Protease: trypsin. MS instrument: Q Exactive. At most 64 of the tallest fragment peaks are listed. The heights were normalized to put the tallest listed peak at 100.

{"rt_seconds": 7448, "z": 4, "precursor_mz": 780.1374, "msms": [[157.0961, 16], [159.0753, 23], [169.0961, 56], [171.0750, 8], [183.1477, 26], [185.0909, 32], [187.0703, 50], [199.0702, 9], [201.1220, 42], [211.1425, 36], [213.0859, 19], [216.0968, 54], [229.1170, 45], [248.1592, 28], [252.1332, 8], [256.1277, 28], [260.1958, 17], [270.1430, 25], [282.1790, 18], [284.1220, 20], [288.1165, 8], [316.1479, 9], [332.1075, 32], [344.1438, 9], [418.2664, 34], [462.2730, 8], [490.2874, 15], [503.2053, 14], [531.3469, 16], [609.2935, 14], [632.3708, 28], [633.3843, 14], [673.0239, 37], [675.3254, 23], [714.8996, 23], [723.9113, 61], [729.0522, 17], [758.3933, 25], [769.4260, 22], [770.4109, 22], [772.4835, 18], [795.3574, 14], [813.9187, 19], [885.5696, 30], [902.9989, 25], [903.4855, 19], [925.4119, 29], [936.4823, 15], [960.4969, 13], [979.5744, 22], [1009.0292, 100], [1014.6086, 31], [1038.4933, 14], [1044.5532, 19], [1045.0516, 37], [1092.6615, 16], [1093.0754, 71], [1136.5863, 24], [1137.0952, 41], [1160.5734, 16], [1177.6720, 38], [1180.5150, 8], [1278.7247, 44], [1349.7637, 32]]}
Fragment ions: 260.20: y2; 462.27: y4; 632.37: y6; 769.43: y7; 979.57: y9; 490.29: y9^2; 1092.66: y10; 903.00: y16^2; 960.50: y17^2; 1009.03: y18^2; 673.02: y18^3; 1044.55: y19^2; 1093.08: y20^2; 729.05: y20^3; 1136.59: y21^2; 187.07: b2; 288.12: b3; 503.21: b5; 1180.52: b12-H2O; 159.08: a2; 256.13: internal SPA; 284.12: internal APD; 316.15: internal DLS; 332.11: internal TDD; 344.14: internal DDL; 1045.05: y19^2+i; 1137.10: y21^2+i
Suggested sequence: GETNTDDLSPAPDAWSRPDIPLHGLAMLK
Match probability: 99%
Competing matches: none in contention
Calculated mass: 3116.5237 Da
Explained intensity: 42%
Cleavages seen: 15 of 28
Residues the ladder does not order: G1-E2, N4-T5, D6-L8, A14-D19, P21-L22, G24-L25, A26-M27, L28-K29